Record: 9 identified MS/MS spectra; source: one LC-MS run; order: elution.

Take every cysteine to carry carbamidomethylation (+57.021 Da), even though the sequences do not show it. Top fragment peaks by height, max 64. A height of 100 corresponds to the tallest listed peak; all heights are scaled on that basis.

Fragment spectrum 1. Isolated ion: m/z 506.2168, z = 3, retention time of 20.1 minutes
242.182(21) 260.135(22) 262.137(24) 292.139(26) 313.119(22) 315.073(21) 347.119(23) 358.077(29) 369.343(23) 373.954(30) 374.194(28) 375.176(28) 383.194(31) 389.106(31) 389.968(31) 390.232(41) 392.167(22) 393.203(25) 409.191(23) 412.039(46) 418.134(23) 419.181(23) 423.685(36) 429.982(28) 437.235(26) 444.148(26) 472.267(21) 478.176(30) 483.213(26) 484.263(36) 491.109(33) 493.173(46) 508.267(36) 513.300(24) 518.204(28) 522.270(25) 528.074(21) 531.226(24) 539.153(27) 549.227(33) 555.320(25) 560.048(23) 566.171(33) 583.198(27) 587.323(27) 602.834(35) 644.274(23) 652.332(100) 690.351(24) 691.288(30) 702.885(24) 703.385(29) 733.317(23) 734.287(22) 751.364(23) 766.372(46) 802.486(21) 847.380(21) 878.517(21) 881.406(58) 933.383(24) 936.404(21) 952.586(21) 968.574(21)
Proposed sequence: WCSTTDNFDKDK
Reliability: 99%
Competing matches: none
Formula: C64H93N17O24S
Calculated mass: 1515.6300 Da
Precursor mass error: -0.9 ppm
Fragment ions:
  262.137 y2
  347.119 b2
  375.176 y6-NH3²⁺
  390.232 y3
  483.213 y8-NH3²⁺
  652.332 y5
  766.372 y6
  881.406 y7

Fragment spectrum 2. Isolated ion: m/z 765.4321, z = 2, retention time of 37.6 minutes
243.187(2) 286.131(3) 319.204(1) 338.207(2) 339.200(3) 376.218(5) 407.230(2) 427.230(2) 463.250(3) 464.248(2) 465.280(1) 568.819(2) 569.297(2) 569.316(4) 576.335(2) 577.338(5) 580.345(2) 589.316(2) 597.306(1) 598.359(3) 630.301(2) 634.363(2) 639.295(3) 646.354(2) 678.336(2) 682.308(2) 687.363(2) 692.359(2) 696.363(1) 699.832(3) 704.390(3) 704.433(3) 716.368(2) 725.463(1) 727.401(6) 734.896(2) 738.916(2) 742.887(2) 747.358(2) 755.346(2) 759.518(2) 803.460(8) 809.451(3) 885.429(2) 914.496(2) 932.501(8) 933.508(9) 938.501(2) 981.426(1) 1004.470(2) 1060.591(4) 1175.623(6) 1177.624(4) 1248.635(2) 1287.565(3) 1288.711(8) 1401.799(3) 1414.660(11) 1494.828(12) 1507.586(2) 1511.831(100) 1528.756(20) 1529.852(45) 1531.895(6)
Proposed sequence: QLLDKEVQLSGTAK
Reliability: 99%
Competing matches: none
Formula: C66H116N18O23
Calculated mass: 1528.8461 Da
Precursor mass error: +2.3 ppm
Fragment ions:
  338.207 b3-NH3
  376.218 y4
  463.250 y5
  568.819 b10-H2O²⁺
  569.316 b10-NH3²⁺
  576.335 y6
  580.345 b5-H2O
  598.359 b5
  687.363 y7-NH3
  704.390 y7
  727.401 b6
  803.460 y8
  809.451 b7-NH3
  914.496 y9-H2O
  932.501 y9
  933.508 y9 M+1
  1060.591 y10
  1175.623 y11
  1288.711 y12
  1401.799 y13
  1529.852 precursor

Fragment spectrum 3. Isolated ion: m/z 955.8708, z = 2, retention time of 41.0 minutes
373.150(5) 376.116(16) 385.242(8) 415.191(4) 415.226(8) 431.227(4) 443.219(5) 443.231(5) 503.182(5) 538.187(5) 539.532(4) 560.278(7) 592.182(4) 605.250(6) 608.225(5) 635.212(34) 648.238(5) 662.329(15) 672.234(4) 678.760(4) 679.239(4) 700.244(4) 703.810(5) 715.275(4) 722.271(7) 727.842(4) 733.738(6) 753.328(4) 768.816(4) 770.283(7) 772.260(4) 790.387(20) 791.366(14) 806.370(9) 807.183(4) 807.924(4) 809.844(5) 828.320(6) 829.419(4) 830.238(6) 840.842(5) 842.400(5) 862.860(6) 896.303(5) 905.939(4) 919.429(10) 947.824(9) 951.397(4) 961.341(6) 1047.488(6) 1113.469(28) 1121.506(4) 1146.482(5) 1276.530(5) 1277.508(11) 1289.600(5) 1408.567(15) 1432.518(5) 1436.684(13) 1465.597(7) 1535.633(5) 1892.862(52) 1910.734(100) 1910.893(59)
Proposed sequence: MEDAGMYYCETAEQGR
Reliability: 90%
Competing matches: none
Formula: C77H115N21O30S3
Calculated mass: 1909.7281 Da
Precursor mass error: -0.5 ppm
Fragment ions:
  376.116 b3
  560.278 y5
  635.212 b6
  961.341 b8
  1113.469 y9
  1276.530 y10
  1535.633 y13
  1910.734 precursor

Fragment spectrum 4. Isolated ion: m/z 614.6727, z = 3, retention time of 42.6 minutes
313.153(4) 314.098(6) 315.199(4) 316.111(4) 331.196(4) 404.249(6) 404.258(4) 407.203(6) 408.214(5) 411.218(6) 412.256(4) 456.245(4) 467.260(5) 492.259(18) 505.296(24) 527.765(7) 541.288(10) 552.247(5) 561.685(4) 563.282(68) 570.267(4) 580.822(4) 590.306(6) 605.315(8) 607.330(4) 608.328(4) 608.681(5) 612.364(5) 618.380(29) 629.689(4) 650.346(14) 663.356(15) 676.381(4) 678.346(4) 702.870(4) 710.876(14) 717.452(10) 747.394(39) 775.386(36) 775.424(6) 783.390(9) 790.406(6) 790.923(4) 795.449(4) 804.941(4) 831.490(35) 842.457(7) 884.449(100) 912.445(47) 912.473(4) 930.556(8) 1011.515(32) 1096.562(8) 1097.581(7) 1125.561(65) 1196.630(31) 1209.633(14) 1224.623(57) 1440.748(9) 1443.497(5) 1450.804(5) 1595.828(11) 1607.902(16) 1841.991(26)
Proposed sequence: AYTRPWHVNVITTGVK
Reliability: 99%
Competing matches: none
Formula: C85H132N24O22
Calculated mass: 1840.9948 Da
Precursor mass error: +0.8 ppm
Fragment ions:
  404.249 y4
  492.259 b4
  505.296 y5
  541.288 int TRPW
  563.282 b9²⁺
  618.380 y6
  710.876 b12-H2O²⁺
  717.452 y7
  747.394 a6
  775.386 b6
  790.406 b14-NH3²⁺
  795.449 y14-H2O²⁺
  831.490 y8
  884.449 a7
  912.445 b7
  930.556 y9
  1011.515 b8
  1125.561 b9
  1196.630 a10
  1224.623 b10
  1607.902 y14
  1841.991 precursor

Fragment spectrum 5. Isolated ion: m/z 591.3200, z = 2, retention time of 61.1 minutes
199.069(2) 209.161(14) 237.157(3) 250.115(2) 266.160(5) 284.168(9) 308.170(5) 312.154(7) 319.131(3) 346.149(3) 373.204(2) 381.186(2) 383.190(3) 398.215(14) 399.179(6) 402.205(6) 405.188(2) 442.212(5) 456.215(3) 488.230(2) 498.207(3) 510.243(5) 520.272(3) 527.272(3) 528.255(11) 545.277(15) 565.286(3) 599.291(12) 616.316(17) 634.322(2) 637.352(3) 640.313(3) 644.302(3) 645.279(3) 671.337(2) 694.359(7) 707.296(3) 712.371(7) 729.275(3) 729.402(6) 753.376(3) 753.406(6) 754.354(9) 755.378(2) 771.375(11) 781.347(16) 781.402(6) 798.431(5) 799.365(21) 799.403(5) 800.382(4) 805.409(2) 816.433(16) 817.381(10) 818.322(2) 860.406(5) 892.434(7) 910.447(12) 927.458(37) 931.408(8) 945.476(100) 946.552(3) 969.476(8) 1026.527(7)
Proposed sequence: VFHRPFNHK
Reliability: 90%
Competing matches: none
Formula: C56H80N18O11
Calculated mass: 1180.6254 Da
Precursor mass error: +0.0 ppm
Fragment ions:
  266.160 y2-H2O
  284.168 y2
  381.186 y3-NH3
  398.215 y3
  527.272 y4-H2O
  528.255 y4-NH3
  545.277 y4
  637.352 b5
  781.402 y6-NH3
  798.431 y6

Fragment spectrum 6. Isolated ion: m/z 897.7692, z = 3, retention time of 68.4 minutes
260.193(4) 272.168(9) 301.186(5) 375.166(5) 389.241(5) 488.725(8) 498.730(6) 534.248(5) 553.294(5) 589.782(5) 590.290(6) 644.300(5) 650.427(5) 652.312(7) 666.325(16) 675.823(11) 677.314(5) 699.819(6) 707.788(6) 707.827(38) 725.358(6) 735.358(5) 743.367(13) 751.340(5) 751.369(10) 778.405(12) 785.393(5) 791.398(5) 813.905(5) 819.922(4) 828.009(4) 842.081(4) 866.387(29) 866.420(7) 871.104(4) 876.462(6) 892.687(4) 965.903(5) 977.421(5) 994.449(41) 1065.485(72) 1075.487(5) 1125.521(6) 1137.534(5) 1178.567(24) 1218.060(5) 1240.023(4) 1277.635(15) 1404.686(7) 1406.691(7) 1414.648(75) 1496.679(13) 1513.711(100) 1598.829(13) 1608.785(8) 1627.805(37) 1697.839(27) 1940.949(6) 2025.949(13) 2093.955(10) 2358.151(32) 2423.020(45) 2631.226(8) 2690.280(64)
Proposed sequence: YKINM[+15.9949]PLSCYQVLAQDCTTELK
Reliability: 90%
Competing matches: none
Formula: C116H187N29O38S3
Calculated mass: 2690.2754 Da
Precursor mass error: +3.9 ppm
Fragment ions:
  260.193 y2
  375.166 int INM[+15.9949]
  389.241 y3
  488.725 y8-H2O²⁺
  589.782 y10²⁺
  666.325 b5
  707.827 b11²⁺
  751.369 y6
  813.905 b13²⁺
  866.387 y7
  876.462 b7
  977.421 y8-NH3
  994.449 y8
  1065.485 y9
  1178.567 y10
  1277.635 y11
  1414.648 b11
  1496.679 b12-NH3
  1513.711 b12
  1608.785 b13-H2O
  1697.839 b14
  1940.949 b16
  2025.949 y17

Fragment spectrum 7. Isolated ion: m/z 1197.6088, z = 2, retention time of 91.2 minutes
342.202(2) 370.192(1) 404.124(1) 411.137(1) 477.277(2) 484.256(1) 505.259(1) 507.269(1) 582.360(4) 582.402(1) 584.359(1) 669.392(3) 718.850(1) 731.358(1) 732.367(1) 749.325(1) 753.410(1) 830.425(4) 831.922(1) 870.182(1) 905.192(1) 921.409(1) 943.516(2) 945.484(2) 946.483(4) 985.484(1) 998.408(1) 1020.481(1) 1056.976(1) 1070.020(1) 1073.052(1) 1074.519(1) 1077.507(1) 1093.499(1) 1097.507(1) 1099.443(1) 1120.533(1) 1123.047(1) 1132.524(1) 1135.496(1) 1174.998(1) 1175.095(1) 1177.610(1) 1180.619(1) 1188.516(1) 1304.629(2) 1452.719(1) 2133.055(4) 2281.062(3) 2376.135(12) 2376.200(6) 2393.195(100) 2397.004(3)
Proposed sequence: YVLEPEVLFQTDGSFSPGPLAK
Reliability: 90%
Competing matches: none
Formula: C112H168N24O34
Calculated mass: 2393.2155 Da
Precursor mass error: -5.2 ppm
Fragment ions:
  505.259 b4
  582.360 y6
  669.392 y7
  731.358 b6
  830.425 b7
  943.516 b8
  945.484 y18²⁺
  1304.629 y13

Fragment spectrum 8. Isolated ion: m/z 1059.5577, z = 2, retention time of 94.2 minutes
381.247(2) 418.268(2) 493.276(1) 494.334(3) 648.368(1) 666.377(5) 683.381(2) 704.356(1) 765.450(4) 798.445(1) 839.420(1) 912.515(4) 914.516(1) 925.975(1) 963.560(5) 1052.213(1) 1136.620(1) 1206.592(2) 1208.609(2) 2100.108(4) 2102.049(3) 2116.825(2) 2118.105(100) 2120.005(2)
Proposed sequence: PGILLGDVFPNFEAETTIGK
Reliability: 90%
Competing matches: none
Formula: C98H152N22O30
Calculated mass: 2117.1045 Da
Precursor mass error: -1.7 ppm
Fragment ions:
  381.247 b4
  418.268 y4
  494.334 b5
  648.368 y6
  666.377 b7
  765.450 b8
  912.515 b9
  925.975 y17²⁺
  1206.592 y11
  2118.105 precursor

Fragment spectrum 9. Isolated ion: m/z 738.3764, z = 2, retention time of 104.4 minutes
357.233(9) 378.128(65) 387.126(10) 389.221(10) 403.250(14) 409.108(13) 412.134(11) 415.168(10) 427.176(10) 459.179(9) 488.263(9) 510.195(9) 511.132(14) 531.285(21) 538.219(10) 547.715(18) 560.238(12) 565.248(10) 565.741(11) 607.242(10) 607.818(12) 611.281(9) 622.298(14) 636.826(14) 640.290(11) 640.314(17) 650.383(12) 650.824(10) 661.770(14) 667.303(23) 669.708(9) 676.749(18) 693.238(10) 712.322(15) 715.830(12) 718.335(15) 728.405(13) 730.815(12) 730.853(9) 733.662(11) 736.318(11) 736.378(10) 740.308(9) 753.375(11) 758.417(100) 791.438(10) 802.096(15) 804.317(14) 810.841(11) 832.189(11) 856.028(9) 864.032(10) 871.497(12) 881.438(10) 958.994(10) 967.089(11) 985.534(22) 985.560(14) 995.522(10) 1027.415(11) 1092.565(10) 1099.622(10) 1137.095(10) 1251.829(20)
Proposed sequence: DFDLNINLEVAGR
Reliability: 90%
Competing matches: none
Formula: C64H102N18O22
Calculated mass: 1474.7416 Da
Precursor mass error: -2.3 ppm
Fragment ions:
  378.128 b3
  531.285 y5
  718.335 b6
  758.417 y7
  871.497 y8
  985.534 y9

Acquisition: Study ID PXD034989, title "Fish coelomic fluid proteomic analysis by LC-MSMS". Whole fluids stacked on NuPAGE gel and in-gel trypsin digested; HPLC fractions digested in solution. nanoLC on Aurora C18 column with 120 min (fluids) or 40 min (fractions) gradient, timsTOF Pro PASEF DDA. Digest: trypsin. For these measurements the instrument was timsTOF Pro.